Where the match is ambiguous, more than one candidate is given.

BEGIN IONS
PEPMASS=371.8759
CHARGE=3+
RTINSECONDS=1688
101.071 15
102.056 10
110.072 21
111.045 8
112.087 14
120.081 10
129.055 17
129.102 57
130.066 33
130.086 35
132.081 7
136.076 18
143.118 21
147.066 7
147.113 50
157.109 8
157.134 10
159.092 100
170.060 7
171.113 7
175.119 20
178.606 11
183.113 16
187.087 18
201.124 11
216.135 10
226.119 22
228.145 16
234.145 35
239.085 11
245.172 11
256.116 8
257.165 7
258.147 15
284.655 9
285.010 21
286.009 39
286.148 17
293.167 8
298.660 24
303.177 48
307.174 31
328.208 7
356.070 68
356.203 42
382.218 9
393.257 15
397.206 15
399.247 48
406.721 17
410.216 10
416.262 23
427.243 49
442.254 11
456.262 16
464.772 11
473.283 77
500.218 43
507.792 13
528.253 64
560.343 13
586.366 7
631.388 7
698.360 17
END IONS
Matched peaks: 473.28 [y4]; 528.25 [b5]; 303.18 [y2]; 356.20 [internal-QRA]; 416.26 [y3]; 175.12 [y1]; 286.15 [y2-NH3]; 698.36 [b7]; 456.26 [y4-NH3]; 101.07 [immonium Q]; 258.15 [y7^3+]; 112.09 [immonium R-NH3]; 464.77 [y8^2+]; 256.12 [b5-NH3^2+]; 157.11 [y1-H2O]; 586.37 [y5]
Best hit: GQRADLGLQR
P(correct): 99%
Mods: none
Formula: C45H80N18O15
Bond coverage: 7 of 9
Protein match: Unconventional myosin-Id (Myo1d, Q5SYD0)
Species: Mus musculus
Precursor neutral mass: 1112.606 Da
Stretches of unproven order: G1-Q2, A4-D5

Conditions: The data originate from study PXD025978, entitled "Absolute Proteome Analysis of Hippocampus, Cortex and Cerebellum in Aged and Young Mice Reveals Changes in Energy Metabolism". Sample from Mus musculus. Proteins were proteolysed with trypsin. Mass spectrometer: Q Exactive HF. Fragmentation method: HCD.